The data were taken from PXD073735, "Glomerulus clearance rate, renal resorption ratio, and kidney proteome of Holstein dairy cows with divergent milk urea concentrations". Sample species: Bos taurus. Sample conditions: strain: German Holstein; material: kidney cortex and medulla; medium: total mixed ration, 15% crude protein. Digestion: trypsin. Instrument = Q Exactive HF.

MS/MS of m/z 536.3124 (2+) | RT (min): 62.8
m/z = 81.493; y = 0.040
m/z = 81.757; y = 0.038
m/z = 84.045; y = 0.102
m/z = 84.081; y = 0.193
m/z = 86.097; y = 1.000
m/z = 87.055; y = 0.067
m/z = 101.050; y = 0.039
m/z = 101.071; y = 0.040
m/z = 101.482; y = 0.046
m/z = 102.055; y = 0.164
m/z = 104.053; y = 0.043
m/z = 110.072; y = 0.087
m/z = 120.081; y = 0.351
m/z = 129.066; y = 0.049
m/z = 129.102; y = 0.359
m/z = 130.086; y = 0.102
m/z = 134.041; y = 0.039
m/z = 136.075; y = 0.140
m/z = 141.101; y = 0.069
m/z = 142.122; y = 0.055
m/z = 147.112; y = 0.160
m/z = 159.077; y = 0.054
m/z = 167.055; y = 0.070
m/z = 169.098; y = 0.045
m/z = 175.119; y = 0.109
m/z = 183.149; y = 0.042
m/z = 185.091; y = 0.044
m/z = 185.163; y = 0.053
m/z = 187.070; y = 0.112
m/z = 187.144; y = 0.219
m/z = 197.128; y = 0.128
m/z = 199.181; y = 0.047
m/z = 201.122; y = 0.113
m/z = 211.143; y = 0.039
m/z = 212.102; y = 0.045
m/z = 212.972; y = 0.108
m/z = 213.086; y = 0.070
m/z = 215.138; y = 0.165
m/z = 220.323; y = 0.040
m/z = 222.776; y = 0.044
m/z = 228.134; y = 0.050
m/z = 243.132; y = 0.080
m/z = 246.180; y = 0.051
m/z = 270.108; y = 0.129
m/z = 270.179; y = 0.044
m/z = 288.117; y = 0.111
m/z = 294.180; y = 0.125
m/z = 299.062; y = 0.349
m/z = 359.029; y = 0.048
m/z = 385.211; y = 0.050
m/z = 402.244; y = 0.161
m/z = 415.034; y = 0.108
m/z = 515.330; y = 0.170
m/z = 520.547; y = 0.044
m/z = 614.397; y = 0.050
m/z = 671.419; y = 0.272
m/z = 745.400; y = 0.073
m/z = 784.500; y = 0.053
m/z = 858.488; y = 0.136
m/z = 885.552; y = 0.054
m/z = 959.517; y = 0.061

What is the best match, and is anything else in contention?
GETLGVIGLGR - 0.99

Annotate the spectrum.
84.05 -> immonium E-H2O, 86.10 -> immonium L/I, 102.06 -> immonium E, 159.08 -> a2, 175.12 -> y1, 187.07 -> b2, 228.13 -> int. GLG, 270.11 -> b3-H2O, 270.18 -> int. LGV, 288.12 -> b3, 402.24 -> y4, 515.33 -> y5, 614.40 -> y6, 671.42 -> y7, 784.50 -> y8, 885.55 -> y9

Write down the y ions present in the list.
y1, y4, y5, y6, y7, y8 and y9.

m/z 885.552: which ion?
The peak at m/z 885.552 is y9: the last 9 residues (TLGVIGLGR), charge 1+.